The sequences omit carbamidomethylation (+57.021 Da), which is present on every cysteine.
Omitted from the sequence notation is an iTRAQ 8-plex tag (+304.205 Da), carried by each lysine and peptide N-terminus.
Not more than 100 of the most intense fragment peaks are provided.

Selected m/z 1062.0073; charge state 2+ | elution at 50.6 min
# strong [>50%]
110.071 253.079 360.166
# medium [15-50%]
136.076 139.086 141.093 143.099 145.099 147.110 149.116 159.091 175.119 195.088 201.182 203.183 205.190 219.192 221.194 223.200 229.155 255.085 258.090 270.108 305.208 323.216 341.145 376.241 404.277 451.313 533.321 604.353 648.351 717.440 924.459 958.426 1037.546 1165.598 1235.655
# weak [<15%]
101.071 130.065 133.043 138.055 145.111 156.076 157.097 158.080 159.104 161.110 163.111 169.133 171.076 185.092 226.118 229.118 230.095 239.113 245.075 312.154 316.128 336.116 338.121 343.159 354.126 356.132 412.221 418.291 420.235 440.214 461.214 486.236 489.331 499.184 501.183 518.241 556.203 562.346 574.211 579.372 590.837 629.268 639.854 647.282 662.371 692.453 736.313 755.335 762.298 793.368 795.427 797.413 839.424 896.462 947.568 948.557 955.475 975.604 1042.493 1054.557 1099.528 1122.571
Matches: {"VEDFELQPVDEGTHGF": "99%"}
Modifications: only the fixed ones | Chemical formula: C88[13C]7H139N22[15N]O32 | Monoisotopic mass: 2122.0162 Da | Precursor mass error: -7.6 ppm | Matched intensity: 27% | Cleavages seen: 12 of 15 | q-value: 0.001 | From protein: Gelsolin (C7M84_011321, A0A3R7MUZ7) | Protein's organism: Penaeus vannamei | Measured neutral mass: 2122.000 Da | Cleavage: one end was not made by the enzyme | Stretches of unproven order: P8-V9, H14-F16
Marked peaks:
m/z 101.07: imm(Q)
m/z 110.07: imm(H)
m/z 312.15: int(PVD)
m/z 360.17: y3
m/z 404.28: b1
m/z 440.21: int(QPVD)
m/z 461.21: y4
m/z 518.24: y5
m/z 533.32: b2
m/z 629.27: y6-H2O
m/z 647.28: y6
m/z 648.35: b3
m/z 762.30: y7
m/z 795.43: b4
m/z 896.46: a5
m/z 924.46: b5
m/z 958.43: y9
m/z 1037.55: b6
m/z 1165.60: b7

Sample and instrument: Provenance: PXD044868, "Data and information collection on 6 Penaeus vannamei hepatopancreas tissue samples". Material from Penaeus vannamei was analysed. Experimental condition: material: hepatopancreas; treatment: white spot syndrome virus infection; time: 12 h post infection. The protease used was trypsin. Mass spectrometer used: Q Exactive HF.